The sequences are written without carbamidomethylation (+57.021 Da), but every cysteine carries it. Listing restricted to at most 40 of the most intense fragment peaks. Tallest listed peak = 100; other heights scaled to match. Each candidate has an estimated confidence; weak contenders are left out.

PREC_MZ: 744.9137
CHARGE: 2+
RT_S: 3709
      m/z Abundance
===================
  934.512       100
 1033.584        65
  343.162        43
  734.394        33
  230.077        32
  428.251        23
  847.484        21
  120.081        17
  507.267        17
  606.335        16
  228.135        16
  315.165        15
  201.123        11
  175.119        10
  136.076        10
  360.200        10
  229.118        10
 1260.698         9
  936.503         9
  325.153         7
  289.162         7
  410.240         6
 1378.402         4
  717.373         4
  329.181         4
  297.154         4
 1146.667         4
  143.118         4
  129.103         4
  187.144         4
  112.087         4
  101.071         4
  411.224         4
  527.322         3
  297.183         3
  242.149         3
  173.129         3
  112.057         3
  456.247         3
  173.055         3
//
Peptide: LDGGLVSLQVFAGGR (confidence 0.99)
PTMs: none
Calculated mass: 1487.8096 Da
Error: +2.2 ppm
Bonds covered: 11 of 14
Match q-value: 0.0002
From protein: V-type ATP synthase beta chain (atpB, S5ZNT7)
Location: 45-59
Precursor neutral mass: 1487.813 Da
Matched peaks: 101.07 -> Imm-Q, 112.09 -> Imm-R-NH3, 120.08 -> Imm-F, 173.06 -> int(DG), 175.12 -> y1, 201.12 -> a2, 228.14 -> int(QV), 229.12 -> b2, 230.08 -> int(DGG), 242.15 -> int(LQ), 289.16 -> y3, 315.17 -> a4, 325.15 -> b4-H2O, 329.18 -> int(SLQ), 343.16 -> b4, 360.20 -> y4, 428.25 -> a5, 456.25 -> b5, 507.27 -> y5, 606.34 -> y6, 717.37 -> y7-NH3, 734.39 -> y7, 847.48 -> y8, 934.51 -> y9, 1033.58 -> y10, 1146.67 -> y11, 1260.70 -> y13

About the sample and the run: Sample conditions: organism: Treponema pedis; material: cell pellet. Proteolytic enzyme: trypsin. Source instrument: Q Exactive.